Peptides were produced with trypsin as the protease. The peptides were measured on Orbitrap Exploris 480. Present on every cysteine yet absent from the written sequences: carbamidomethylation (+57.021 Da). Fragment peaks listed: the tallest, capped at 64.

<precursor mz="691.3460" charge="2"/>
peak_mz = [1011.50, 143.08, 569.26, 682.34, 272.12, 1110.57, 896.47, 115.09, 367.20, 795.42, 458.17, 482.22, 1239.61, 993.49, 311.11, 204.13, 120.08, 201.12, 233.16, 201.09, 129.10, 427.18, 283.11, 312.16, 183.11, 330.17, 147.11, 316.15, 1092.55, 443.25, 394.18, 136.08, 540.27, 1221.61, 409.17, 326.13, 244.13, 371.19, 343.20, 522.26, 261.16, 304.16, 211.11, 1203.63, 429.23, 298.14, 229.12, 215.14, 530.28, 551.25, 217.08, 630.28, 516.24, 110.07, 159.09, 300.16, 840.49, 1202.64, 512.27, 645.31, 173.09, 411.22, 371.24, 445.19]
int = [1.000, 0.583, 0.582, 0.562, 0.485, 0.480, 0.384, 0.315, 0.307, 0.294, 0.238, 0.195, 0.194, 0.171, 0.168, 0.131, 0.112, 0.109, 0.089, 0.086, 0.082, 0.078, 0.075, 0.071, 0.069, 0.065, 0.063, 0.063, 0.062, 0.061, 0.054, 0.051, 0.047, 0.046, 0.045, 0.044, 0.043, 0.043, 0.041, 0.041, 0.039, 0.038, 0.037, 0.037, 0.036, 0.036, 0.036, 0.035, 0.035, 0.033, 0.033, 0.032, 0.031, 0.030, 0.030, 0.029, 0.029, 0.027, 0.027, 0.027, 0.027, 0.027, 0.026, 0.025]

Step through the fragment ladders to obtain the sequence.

The precursor is at m/z 691.3460, its charge is 2+, and its neutral mass is 1380.677 Da.

Start at 19.018 (water plus a proton) and follow the y series from the C-terminus:
y1 147.11: +128.09 = K
y2 204.13: +57.02 = G
y3 367.20: +163.07 = Y
y4 482.22: +115.02 = D
y5 569.26: +87.04 = S
y6 682.34: +113.08 = L/I
y7 795.42: +113.08 = L/I
y8 896.47: +101.05 = T
y9 1011.50: +115.03 = D
y10 1110.57: +99.07 = V
y11 1239.61: +129.04 = E
Subtract the last y ion from the whole peptide (MH+): 142.07 = maybe A + A

b ions: N-terminus first, starting mass one proton (1.007):
b2 143.08: +142.07 = maybe A + A
b3 272.12: +129.04 = E
b4 371.19: +99.07 = V

These singly charged ions give only part of the sequence: [gap 142.07]EVDTLLSDYGK. Each L may be isoleucine.

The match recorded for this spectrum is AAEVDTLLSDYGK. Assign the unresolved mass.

Gap 142.07 -> AA (142.074)
The peptide's calculated mass is 1380.677 Da.

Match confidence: confident, 99%
Fragment assignments: y1 at 147.11, y2 at 204.13, y3 at 367.20, y4 at 482.22, y5 at 569.26, y6 at 682.34, y7 at 795.42, y8 at 896.47, y9 at 1011.50, y10 at 1110.57, y11 at 1239.61, b2 at 143.08, b3 at 272.12, b4 at 371.19, y1-H2O at 129.10, y5-H2O at 551.25, y9-H2O at 993.49, y10-H2O at 1092.55, y11-H2O at 1221.61, a2 at 115.09, a3 at 244.13, a4 at 343.20, internal AE-CO at 173.09, internal LS-H2O at 183.11, internal AE at 201.09, internal LS at 201.12, internal EV-H2O at 211.11, internal TL at 215.14, internal DT at 217.08, internal EV at 229.12, internal VDT-H2O at 298.14, internal AEV at 300.16, internal DTL-H2O at 312.16, internal VDT at 316.15, internal DTL at 330.17, internal VDTL at 429.23, internal DTLL at 443.25, internal EVDT at 445.19, Y immonium at 136.08